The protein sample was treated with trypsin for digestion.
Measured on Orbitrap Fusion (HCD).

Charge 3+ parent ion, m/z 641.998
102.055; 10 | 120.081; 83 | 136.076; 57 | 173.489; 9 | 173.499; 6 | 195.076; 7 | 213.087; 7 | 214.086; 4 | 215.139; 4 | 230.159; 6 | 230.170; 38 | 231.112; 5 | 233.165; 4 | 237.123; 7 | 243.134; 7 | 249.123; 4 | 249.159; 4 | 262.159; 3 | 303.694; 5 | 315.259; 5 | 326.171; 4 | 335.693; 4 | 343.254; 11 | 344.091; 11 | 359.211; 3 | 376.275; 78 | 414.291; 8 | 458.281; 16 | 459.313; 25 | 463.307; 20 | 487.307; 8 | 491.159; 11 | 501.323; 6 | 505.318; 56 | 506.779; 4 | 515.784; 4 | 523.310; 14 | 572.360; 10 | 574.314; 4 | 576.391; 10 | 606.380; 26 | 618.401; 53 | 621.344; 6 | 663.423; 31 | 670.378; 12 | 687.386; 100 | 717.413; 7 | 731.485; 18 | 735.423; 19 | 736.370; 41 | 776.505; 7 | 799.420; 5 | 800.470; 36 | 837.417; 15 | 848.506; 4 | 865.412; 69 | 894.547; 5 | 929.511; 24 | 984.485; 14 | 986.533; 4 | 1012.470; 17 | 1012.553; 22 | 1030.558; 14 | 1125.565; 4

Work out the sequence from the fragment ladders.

In neutral form, the 3+ precursor at m/z 641.998 has a mass of 1922.972 Da.

Take water plus a proton (19.018) as the start and read the y series from the C-terminus:
y1 376.275: +357.257 = K(+229.16)
y2 523.310: +147.035 = M(+15.99)
y3 670.378: +147.068 = F
y4 799.420: +129.042 = E
Delta mass, final y ion to intact peptide (MH+): 1124.56 = residues left unassigned

b ladder, starting at 1.007 for a proton, read from the N-terminus:
b1 343.254: +342.247 = L/I with the terminal +229.16
b2 458.281: +115.027 = D
b3 621.344: +163.063 = Y
b4 736.370: +115.026 = D
b5 865.412: +129.042 = E
b7 1125.565: +260.153 = a gap that may be F + L/I (this step gives no order)

Combined: [TMT6plex]-LDYDE{260.153}EFM[Oxidation]K[TMT6plex]. These steps give only the mass of each gap. Each L may be isoleucine.

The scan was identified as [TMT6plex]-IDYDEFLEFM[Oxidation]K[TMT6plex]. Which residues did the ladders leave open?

FL weighs 260.152, for the gap of 260.153.
The peptide's calculated mass is 1922.974 Da.

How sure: 99%
Marked peaks: 102.06 imm(E), 120.08 imm(F), 136.08 imm(Y), 230.16 y2-CH4SO²⁺, 230.17 tag ion, 262.16 y2²⁺, 303.69 y3-CH4SO²⁺, 315.26 a1, 335.69 y3²⁺, 343.25 b1, 376.28 y1, 458.28 b2, 459.31 y2-CH4SO, 523.31 y2, 606.38 y3-CH4SO, 621.34 b3, 670.38 y3, 735.42 y4-CH4SO, 736.37 b4, 799.42 y4, 837.42 a5, 848.51 y5-CH4SO, 865.41 b5, 1125.57 b7
Probable second peptide in the scan: [TMT6plex]-LASADIETYLLEK[TMT6plex], charge 3, m/z 642.04; its peaks: 414.29 b2, 501.32 b3, 505.32 y2, 572.36 b4, 618.40 y3, 687.39 b5, 731.49 y4, 800.47 b6, 894.55 y5, 929.51 b7, 1030.56 b8